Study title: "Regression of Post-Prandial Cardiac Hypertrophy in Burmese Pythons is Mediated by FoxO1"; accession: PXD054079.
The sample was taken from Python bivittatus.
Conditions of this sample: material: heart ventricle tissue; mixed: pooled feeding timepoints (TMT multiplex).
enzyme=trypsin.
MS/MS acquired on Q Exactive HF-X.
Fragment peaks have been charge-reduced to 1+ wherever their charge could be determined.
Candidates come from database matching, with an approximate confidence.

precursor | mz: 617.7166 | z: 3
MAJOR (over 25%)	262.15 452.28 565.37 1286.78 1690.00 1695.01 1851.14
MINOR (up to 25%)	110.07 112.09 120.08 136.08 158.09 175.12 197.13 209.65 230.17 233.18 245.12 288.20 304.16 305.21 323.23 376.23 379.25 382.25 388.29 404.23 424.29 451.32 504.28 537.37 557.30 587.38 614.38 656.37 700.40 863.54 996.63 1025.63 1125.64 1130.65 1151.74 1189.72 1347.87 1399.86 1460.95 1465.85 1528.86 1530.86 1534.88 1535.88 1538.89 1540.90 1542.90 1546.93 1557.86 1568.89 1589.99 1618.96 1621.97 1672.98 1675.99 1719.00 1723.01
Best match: [TMTpro]-FIPGK[TMTpro]PVLESR 99%
Molecular formula: C74[13C]14H145N17[15N]4O21 | Mass error: +0.3 ppm | Share of listed intensity explained: 50% | Bond coverage: 8 of 10 | Protein match: NFU1 iron-sulfur cluster scaffold homolog, mitochondrial (NFU1, A0A9F3QU81) | Species: Python bivittatus | Observed mass: 1850.128 Da
Peak annotations: y1 +R at 175.12 | y2 +S at 262.15 | y4 +LE at 504.28 | y6 +PV at 700.40 | y8 +GK[TMTpro] at 1189.72 | y9 +P at 1286.78 | y10 +I at 1399.86 | b1 +[TMTpro]-F at 452.28 | b2 +I at 565.37 | b5 +PGK[TMTpro] at 1151.74 | b7 +PV at 1347.87 | b8 +L at 1460.95 | b9 +E at 1589.99 | y1-17 at 158.09 | y2-17 at 245.12 | a1 at 424.29 | a2 at 537.37 | precursor at 1851.14 | int PGK[TMTpro] at 587.38 | imm R-17 at 112.09 | imm F at 120.08 | whole tag at 305.21